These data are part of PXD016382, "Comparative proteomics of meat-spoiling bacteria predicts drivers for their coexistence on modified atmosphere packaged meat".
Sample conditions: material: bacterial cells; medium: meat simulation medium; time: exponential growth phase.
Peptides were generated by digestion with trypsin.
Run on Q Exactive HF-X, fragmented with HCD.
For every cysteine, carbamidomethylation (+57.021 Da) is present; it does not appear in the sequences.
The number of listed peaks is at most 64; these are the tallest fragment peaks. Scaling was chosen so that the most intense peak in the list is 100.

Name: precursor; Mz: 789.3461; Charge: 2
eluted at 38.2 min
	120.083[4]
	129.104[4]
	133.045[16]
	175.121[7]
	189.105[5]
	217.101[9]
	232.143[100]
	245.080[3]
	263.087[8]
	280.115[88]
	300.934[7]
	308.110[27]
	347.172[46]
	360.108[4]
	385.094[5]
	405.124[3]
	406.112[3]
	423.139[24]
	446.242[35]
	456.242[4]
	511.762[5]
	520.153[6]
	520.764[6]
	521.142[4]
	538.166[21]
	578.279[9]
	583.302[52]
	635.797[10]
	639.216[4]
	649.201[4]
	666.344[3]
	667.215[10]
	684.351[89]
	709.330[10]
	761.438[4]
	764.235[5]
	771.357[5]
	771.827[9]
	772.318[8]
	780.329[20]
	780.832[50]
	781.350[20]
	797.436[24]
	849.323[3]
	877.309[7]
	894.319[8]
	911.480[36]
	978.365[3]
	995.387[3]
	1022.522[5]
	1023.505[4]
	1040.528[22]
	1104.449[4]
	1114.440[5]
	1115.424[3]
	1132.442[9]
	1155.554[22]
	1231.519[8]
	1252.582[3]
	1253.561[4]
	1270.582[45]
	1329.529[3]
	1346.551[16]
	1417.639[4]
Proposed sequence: CFDDENITHVDGR
Assignment confidence: 99%
Mods: only the fixed ones
Elemental formula: C64H96N20O25S
Error: +12.7 ppm
Bond coverage: 12 of 12
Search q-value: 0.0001
Protein match: Ribosome-binding ATPase YchF (ychF, A0AAW9KBN5)
Position in protein: 106-118
Taxon: Carnobacterium maltaromaticum
Measured neutral mass: 1576.678 Da
Fragment assignments:
* 120.083 = immonium F
* 133.045 = a1
* 175.121 = y1
* 232.143 = y2
* 245.080 = int DE
* 280.115 = a2
* 308.110 = b2
* 347.172 = y3
* 360.108 = int DDE
* 405.124 = b3-H2O
* 423.139 = b3
* 446.242 = y4
* 456.242 = y8^2
* 511.762 = y9-H2O^2
* 520.153 = b4-H2O
* 520.764 = y9^2
* 538.166 = b4
* 578.279 = y10^2
* 583.302 = y5
* 635.797 = y11^2
* 639.216 = a5
* 649.201 = b5-H2O
* 666.344 = y6-H2O
* 667.215 = b5
* 684.351 = y6
* 709.330 = y12^2
* 764.235 = b6-NH3
* 780.832 = prec-NH3^2
* 797.436 = y7
* 877.309 = b7-NH3
* 911.480 = y8
* 978.365 = b8-NH3
* 995.387 = b8
* 1022.522 = y9-H2O
* 1023.505 = y9-NH3
* 1040.528 = y9
* 1104.449 = a9
* 1114.440 = b9-H2O
* 1115.424 = b9-NH3
* 1132.442 = b9
* 1155.554 = y10
* 1231.519 = b10
* 1252.582 = y11-H2O
* 1253.561 = y11-NH3
* 1270.582 = y11
* 1329.529 = b11-NH3
* 1346.551 = b11